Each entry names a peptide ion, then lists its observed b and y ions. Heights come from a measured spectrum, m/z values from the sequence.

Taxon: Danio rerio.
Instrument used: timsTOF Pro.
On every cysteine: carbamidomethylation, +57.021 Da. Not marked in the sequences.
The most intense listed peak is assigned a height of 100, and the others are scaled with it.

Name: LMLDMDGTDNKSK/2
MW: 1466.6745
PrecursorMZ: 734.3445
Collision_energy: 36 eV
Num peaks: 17
234.145 48 y2
245.132 40 b2
358.216 63 b3
362.240 10 y3
473.243 53 b4
476.283 58 y4
591.310 20 y5
604.283 40 b5
692.357 39 y6
719.310 54 b6
749.379 96 y7
776.332 13 b7
864.406 100 y8
877.379 11 b8
995.446 75 y9
1110.473 62 y10
1223.557 53 y11

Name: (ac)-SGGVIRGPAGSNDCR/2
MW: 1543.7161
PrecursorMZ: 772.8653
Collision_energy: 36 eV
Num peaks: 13
335.150 100 y2
343.161 55 b4
450.177 57 y3
456.245 57 b5
612.346 64 b6
669.368 35 b7
708.273 34 y6
766.421 35 b8
837.458 21 b9
876.363 47 y8
933.384 27 y9
1095.554 36 b12
1210.581 20 b13

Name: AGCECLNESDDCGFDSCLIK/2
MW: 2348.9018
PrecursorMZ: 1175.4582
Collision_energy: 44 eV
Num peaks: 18
260.197 84 y2
289.096 50 b3
373.281 54 y3
418.139 16 b4
533.312 36 y4
578.170 71 b5
620.344 66 y5
691.254 100 b6
735.371 64 y6
805.297 30 b7
882.439 30 y7
934.339 39 b8
939.460 39 y8
1021.371 51 b9
1099.491 39 y9
1136.398 37 b10
1329.545 14 y11
1416.577 13 y12

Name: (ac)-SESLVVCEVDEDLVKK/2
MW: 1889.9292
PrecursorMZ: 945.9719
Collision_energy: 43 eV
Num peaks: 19
259.092 20 b2
275.208 42 y2
346.124 100 b3
374.276 66 y3
459.209 45 b4
487.360 18 y4
558.277 70 b5
602.387 7 y5
657.345 38 b6
731.430 15 y6
817.376 23 b7
846.457 8 y7
945.525 16 y8
946.419 34 b8
1045.487 20 b9
1074.568 35 y9
1234.598 18 y10
1333.667 8 y11
1432.735 15 y12

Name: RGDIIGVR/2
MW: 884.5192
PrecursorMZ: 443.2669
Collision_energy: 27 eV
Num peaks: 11
274.187 28 y2
329.157 35 b3
331.209 32 y3
442.241 33 b4
444.293 8 y4
555.325 35 b5
557.377 100 y5
612.346 50 b6
672.404 20 y6
711.415 33 b7
729.425 58 y7

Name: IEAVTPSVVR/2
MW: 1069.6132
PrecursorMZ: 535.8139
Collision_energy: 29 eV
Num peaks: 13
243.134 25 b2
274.187 11 y2
314.171 44 b3
373.256 13 y3
413.239 11 b4
460.288 6 y4
514.287 7 b5
557.341 100 y5
658.388 71 y6
757.457 46 y7
828.494 92 y8
896.509 2 b9
957.536 17 y9

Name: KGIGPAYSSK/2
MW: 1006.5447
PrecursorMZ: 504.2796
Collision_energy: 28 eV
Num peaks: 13
299.208 100 b3
321.177 60 y3
356.229 13 b4
484.240 56 y4
524.319 71 b6
555.277 35 y5
652.330 89 y6
687.382 85 b7
709.352 73 y7
774.414 47 b8
822.436 51 y8
861.446 53 b9
879.457 67 y9

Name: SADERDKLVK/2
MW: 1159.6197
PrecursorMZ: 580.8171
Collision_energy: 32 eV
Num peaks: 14
246.181 42 y2
274.103 27 b3
359.265 22 y3
403.146 58 b4
487.360 55 y4
559.247 29 b5
602.387 17 y5
674.274 68 b6
758.488 24 y6
802.369 100 b7
887.531 7 y7
915.453 35 b8
1002.558 7 y8
1014.521 15 b9

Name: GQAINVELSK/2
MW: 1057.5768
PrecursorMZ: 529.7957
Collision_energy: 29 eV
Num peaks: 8
257.124 24 b3
347.229 20 y3
476.271 52 y4
575.340 26 y5
689.383 74 y6
712.362 90 b7
802.467 100 y7
873.504 50 y8

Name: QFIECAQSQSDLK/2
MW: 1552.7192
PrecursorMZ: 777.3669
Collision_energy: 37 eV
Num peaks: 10
260.197 39 y2
276.134 75 b2
389.218 93 b3
462.256 100 y4
590.314 90 y5
677.346 90 y6
678.292 34 b5
805.405 83 y7
876.442 41 y8
1036.473 81 y9

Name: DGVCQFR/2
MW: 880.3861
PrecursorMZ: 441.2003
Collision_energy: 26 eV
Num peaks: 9
272.124 38 b3
322.187 37 y2
432.155 47 b4
450.246 72 y3
560.213 29 b5
610.277 100 y4
707.282 49 b6
709.345 33 y5
766.366 40 y6